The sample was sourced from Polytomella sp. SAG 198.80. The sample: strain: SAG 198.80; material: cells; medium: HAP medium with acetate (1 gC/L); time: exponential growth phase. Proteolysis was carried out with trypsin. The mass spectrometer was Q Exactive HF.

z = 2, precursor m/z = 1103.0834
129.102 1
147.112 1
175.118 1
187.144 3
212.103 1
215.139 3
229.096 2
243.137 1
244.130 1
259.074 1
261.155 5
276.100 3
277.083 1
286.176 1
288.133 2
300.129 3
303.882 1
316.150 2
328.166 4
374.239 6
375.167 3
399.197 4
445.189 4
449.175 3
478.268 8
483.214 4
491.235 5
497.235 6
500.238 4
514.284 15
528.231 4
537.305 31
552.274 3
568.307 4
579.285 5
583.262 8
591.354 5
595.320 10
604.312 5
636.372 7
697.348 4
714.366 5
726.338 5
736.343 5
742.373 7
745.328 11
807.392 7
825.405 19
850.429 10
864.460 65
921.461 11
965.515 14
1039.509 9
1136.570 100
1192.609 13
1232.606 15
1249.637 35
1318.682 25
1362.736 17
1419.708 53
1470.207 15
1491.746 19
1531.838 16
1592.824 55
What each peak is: 147.112 [y1 +K], 261.155 [y2 +N], 374.239 [y3 +L], 537.305 [y4 +Y], 636.372 [y5 +V], 864.460 [y7 +PM], 965.515 [y8 +T], 1136.570 [y10 +GN], 1249.637 [y11 +I], 1362.736 [y12 +L], 1592.824 [y14 +TE], 215.139 [b2 +TI], 286.176 [b3 +A], 714.366 [b7], 129.102 [y1-H2O], 244.130 [y2-NH3], 497.235 [b5-NH3], 595.320 [b6-H2O], 697.348 [b7-NH3], 825.405 [b8-H2O], 187.144 [a2], 300.129 [int ANN], 328.166 [int PMV], 399.197 [int ANNV], 604.312 [int PMVYL]
Hits:
1. TIANNVTELIGNTPMVYLNK: secure
Theoretical neutral mass: 2204.1511 Da; Precursor error: +0.5 ppm; Bonds covered: 14 of 19; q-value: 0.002; Source protein: Cysteine synthase (A6XGU9); Position in protein: 15-34; Termini: one end was not made by the enzyme; Residues whose order the peaks leave open: T1-I2, N4-V6, G11-N12, P14-M15